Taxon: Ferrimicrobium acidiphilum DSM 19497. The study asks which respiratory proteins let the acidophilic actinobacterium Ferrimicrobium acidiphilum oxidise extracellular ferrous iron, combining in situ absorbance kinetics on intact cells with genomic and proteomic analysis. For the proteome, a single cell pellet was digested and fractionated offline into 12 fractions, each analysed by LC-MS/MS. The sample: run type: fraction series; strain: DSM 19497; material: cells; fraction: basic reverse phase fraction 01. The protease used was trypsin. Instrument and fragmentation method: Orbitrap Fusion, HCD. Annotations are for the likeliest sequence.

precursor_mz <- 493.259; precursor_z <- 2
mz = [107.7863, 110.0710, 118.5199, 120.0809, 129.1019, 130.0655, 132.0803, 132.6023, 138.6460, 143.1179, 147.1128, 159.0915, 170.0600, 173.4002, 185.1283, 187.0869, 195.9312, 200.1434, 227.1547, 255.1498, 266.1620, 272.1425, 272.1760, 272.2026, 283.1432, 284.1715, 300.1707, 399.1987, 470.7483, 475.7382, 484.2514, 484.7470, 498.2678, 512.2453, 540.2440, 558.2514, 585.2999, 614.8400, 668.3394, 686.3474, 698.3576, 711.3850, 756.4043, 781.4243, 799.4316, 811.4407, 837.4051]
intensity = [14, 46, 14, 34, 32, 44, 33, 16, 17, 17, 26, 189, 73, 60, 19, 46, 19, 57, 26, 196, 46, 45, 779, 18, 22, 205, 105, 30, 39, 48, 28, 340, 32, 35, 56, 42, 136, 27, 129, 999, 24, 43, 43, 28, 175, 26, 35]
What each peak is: 147.1128 = y1, 284.1715 = y2, 399.1987 = y3, 498.2678 = y4, 585.2999 = y5, 686.3474 = y6, 799.4316 = y7, 300.1707 = b2, 129.1019 = y1-H2O, 266.1620 = y2-H2O, 668.3394 = y6-H2O, 781.4243 = y7-H2O, 272.1760 = a2, 484.2514 = p-H2O 2+, 484.7470 = p-NH3 2+, 110.0710 = imm(H), 159.0915 = imm(W)
Candidate: WITSVDHK
Confidence: 0.99
Other candidates: -
Chemical formula: C45H68N12O13; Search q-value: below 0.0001; Measured neutral mass: 984.503 Da